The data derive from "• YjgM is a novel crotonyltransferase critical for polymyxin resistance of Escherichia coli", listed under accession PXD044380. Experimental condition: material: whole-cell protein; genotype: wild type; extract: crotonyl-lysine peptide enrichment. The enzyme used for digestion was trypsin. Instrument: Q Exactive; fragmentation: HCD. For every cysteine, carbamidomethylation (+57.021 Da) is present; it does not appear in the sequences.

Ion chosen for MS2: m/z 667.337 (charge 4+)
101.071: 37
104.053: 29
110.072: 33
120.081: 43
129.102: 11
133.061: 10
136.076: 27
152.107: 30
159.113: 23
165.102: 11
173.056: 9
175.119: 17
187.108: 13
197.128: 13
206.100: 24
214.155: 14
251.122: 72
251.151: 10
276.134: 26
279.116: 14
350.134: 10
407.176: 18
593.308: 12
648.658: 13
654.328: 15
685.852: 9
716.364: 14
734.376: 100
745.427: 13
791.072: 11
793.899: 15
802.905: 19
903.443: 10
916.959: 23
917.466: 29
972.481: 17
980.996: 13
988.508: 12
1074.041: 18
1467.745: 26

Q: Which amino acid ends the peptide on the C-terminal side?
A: That is arginine (R).

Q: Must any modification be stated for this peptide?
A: Yes, namely crotonylation on K14.

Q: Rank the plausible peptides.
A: MFQLSVQDIHPGEK[Crotonyl]AGDKEEAIR [99%]

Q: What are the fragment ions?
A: 734.376 is y13 2+, 251.122 is a2, 120.081 is immonium F, 101.071 is immonium Q, 110.072 is immonium H, 104.053 is immonium M, 917.466 is y8, 1467.745 is y13, 276.134 is int FQ, 159.113 is int SV-CO, 916.959 is y16 2+, 802.905 is y14 2+, 1074.041 is y19 2+, 407.176 is b3, 972.481 is y17-NH3 2+, 175.119 is y1, 654.328 is y17 3+, 793.899 is y14-H2O 2+, 279.116 is b2, 716.364 is y19 3+, 980.996 is y17 2+, 187.108 is int SV, 745.427 is y6, 988.508 is y9, 251.151 is int IH, 685.852 is y12 2+, 173.056 is int GD